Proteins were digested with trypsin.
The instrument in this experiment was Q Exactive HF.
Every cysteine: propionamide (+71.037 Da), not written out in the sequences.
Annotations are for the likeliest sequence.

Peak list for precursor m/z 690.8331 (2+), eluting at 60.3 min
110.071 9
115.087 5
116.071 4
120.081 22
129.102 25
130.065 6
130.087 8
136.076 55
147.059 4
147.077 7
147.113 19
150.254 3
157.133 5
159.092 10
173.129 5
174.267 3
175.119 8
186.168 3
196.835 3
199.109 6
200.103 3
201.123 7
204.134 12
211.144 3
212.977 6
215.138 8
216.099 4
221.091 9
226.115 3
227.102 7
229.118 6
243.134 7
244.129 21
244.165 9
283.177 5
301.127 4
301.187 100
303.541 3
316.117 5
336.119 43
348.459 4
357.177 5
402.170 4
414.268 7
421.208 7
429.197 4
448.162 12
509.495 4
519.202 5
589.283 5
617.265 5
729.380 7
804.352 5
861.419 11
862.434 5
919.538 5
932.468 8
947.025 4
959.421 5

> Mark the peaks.
129.102 [y1-H2O+], 130.087 [y1-NH3+], 136.076 [imm(Y)], 147.113 [y1+], 159.092 [imm(W)], 201.123 [DL-CO internal], 204.134 [y2+], 211.144 [IP internal], 221.091 [b2+], 229.118 [DL internal], 283.177 [y3-H2O+], 301.127 [NW internal], 301.187 [y3+], 336.119 [b3+], 357.177 [GDLA internal], 414.268 [y4+], 448.162 [NWM(ox) internal], 519.202 [ANWM(ox) internal], 861.419 [y7+], 932.468 [y8+]

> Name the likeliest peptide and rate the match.
YGDLANWM(ox)IPGK
Confidence in the match: firm, 99%

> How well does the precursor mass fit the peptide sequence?
m/z (calc) = 690.8345; error = -2.0 ppm.

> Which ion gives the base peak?
m/z 301.187 corresponds to y3+, i.e. the last 3 residues (PGK), charge 1+.